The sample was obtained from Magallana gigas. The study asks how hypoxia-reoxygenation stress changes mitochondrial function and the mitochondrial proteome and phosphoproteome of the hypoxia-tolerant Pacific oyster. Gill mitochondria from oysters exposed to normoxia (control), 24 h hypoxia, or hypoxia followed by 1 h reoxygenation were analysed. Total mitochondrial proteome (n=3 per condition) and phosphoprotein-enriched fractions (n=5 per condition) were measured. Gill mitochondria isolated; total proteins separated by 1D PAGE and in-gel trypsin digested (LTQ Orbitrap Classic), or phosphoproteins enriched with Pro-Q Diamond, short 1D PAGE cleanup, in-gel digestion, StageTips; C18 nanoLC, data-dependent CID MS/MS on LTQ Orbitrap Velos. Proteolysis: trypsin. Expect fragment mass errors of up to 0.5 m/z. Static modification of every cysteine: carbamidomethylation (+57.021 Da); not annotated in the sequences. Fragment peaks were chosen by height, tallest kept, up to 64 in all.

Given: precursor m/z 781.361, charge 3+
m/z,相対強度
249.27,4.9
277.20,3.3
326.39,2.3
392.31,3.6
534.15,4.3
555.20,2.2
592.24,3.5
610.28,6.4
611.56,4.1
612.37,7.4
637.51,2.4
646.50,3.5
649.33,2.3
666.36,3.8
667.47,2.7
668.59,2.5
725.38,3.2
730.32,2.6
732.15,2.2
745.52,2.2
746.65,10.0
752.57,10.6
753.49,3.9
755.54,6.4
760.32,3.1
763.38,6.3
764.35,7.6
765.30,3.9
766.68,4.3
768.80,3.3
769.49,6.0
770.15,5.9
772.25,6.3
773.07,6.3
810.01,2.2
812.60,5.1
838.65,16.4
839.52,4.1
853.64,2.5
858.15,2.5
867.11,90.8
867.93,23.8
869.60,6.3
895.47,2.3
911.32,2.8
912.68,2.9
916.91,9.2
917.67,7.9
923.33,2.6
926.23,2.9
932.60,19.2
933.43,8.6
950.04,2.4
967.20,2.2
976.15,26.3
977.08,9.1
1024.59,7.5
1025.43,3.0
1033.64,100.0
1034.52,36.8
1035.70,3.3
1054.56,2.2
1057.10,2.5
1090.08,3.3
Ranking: {"YLDSMGGDYESTQGLLGGSVHR": "99%"}
Modified residues: none
Calculated mass: 2341.0645 Da
Matched intensity: 54%
Bond coverage: 10 of 21
Neutral mass: 2341.061 Da
Order not shown by the fragments: G6-D8, Y9-Q13, G14-L15, G18-R22
Labelled peaks: a2 249.27, b2 277.20, b3 392.31, y5 555.20, b5-H2O 592.24, b5 610.28, y6 612.37, b6-H2O 649.33, y7 725.38, y14++ 752.57, y8 or y16++ 838.65, y17++ 867.11, y9 895.47, y18++ 932.60, y19++ 976.15, y20++ 1033.64, y21++ 1090.08